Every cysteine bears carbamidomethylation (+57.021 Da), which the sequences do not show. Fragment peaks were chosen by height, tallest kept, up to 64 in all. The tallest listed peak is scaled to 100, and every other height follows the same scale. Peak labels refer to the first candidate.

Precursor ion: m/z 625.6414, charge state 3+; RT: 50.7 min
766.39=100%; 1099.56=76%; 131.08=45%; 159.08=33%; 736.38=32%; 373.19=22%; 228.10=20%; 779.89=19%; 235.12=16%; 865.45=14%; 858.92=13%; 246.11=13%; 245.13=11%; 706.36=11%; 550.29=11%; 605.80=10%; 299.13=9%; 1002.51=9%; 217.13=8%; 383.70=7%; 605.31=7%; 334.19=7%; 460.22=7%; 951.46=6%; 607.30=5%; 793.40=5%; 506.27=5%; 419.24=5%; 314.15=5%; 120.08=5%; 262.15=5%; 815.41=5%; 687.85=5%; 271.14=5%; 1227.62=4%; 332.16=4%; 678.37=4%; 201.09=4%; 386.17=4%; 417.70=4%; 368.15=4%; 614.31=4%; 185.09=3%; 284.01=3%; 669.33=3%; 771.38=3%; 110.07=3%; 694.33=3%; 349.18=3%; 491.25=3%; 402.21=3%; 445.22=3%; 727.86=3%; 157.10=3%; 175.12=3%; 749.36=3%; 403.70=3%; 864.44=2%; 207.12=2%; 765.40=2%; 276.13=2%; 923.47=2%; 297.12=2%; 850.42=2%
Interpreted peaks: 175.12 -> y1 +R, 419.24 -> y3 +PF, 506.27 -> y4 +S, 669.33 -> y5 +Y, 766.39 -> y6 +P, 383.70 -> y6²⁺, 865.45 -> y7 +V, 1002.51 -> y8 +H, 1099.56 -> y9 +P, 550.29 -> y9²⁺, 1227.62 -> y10 +Q, 614.31 -> y10²⁺, 687.85 -> y11²⁺ +F, 736.38 -> y12²⁺ +P, 779.89 -> y13²⁺ +S, 815.41 -> y14²⁺ +A, 858.92 -> y15²⁺ +S, 159.08 -> b2 +SA, 246.11 -> b3 +S, 402.21 -> y3-NH3, 245.13 -> y4-NH3²⁺, 749.36 -> y6-NH3, 605.31 -> y10-H2O²⁺, 605.80 -> y10-NH3²⁺, 727.86 -> y12-NH3²⁺, 771.38 -> y13-NH3²⁺, 850.42 -> y15-NH3²⁺, 228.10 -> b3-H2O, 299.13 -> b4-H2O, 386.17 -> b5-H2O, 131.08 -> a2, 157.10 -> SP-CO internal, 185.09 -> SP internal, 207.12 -> PH-CO internal, 235.12 -> PH internal, 276.13 -> FQ internal, 314.15 -> SPF-H2O internal, 332.16 -> SPF internal, 334.19 -> PHV internal, 373.19 -> PFQ internal, 460.22 -> SPFQ internal, 607.30 -> PFQPH internal, 706.36 -> PFQPHV internal, 110.07 -> immonium H, 120.08 -> immonium F
Match: SASASPFQPHVPYSPFR
Confidence: 99%
Mods: none | Cleavages seen: 14 of 16 | Protein: Protein LSM14 homolog B (LSM14B, Q9BX40) | Residues: 102-118 | Species: Homo sapiens | Residues the ladder does not order: S1-A2, P15-F16

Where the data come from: The biological source of the sample is Homo sapiens. Fragmentation mode: HCD.